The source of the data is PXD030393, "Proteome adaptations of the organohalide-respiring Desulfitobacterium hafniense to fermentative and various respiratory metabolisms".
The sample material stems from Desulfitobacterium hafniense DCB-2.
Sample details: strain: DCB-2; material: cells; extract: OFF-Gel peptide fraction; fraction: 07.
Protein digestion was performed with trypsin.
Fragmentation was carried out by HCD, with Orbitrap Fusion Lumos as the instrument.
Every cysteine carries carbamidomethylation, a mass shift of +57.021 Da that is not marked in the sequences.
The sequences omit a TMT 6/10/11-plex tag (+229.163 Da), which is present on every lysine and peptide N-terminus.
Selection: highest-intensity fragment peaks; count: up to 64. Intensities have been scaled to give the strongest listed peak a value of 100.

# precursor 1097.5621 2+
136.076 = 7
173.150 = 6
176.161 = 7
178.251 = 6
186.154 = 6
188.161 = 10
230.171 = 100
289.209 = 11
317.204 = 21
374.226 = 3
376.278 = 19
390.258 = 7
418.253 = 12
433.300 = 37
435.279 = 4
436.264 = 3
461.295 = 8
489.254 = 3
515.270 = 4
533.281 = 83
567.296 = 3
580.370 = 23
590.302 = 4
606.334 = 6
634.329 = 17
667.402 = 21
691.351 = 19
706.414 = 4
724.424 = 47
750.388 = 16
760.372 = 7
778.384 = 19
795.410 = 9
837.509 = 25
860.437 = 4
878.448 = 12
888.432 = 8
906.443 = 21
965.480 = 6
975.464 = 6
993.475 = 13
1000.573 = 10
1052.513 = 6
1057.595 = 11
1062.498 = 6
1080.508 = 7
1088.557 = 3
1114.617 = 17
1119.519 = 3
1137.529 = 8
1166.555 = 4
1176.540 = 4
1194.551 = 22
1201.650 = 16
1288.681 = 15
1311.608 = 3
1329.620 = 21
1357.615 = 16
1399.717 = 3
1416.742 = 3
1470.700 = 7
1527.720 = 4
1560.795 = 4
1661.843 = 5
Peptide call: STDTGSQSSGGYLGSFGK (0.99)
Calculated monoisotopic mass: 2193.0955 Da
Explained intensity: 91%
Cleavages seen: 17 of 17
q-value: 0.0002
Source protein: peptidylprolyl isomerase (Dhaf_0132, B8FZB8)
Annotated peaks: 376.278 (y1); 433.300 (y2); 580.370 (y3); 667.402 (y4); 724.424 (y5); 837.509 (y6); 1000.573 (y7); 1057.595 (y8); 1114.617 (y9); 1201.650 (y10); 1288.681 (y11); 1416.742 (y12); 1560.795 (y14); 1661.843 (y15); 317.204 (b1); 418.253 (b2); 533.281 (b3); 634.329 (b4); 691.351 (b5); 778.384 (b6); 906.443 (b7); 993.475 (b8); 1080.508 (b9); 1137.529 (b10); 1194.551 (b11); 1357.615 (b12); 1470.700 (b13); 1527.720 (b14); 706.414 (y5-H2O); 1399.717 (y12-NH3); 515.270 (b3-H2O); 760.372 (b6-H2O); 888.432 (b7-H2O); 975.464 (b8-H2O); 1062.498 (b9-H2O); 1119.519 (b10-H2O); 1176.540 (b11-H2O); 289.209 (a1); 390.258 (a2); 606.334 (a4); 750.388 (a6); 878.448 (a7); 965.480 (a8); 1052.513 (a9); 1166.555 (a11); 1329.620 (a12); 1088.557 (prec-H2O^2+); 136.076 (Imm-Y); 230.171 (tag ion)